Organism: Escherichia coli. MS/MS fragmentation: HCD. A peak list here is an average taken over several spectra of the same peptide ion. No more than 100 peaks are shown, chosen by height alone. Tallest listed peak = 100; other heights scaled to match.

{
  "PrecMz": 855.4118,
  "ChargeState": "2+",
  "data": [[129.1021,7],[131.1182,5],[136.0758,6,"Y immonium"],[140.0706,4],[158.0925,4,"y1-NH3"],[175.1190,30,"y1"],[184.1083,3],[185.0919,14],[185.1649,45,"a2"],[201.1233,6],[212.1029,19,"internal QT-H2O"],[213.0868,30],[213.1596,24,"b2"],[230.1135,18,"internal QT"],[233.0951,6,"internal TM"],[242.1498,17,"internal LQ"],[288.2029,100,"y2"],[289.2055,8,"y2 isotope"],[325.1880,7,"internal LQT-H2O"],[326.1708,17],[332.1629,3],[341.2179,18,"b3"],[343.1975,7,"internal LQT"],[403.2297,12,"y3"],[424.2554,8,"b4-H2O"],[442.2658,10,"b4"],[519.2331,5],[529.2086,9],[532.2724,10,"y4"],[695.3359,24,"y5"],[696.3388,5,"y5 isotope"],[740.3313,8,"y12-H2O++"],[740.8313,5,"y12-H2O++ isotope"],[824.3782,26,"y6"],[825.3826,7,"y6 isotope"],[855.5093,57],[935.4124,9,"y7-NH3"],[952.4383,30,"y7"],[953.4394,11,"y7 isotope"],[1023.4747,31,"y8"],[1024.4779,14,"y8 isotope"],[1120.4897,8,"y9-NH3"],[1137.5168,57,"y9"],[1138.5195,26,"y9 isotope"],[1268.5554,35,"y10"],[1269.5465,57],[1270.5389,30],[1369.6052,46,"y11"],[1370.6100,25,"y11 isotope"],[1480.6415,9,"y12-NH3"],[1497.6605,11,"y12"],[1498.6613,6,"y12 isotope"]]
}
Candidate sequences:
1. VLQTMNAQEYEDIR - 99%
Chemical formula: C72H116N20O26S; Theoretical neutral mass: 1708.8090 Da; Matched intensity: 75%; Backbone bonds with an ion: 12 of 13; Taxon: Escherichia coli; Order taken from the database: V1-L2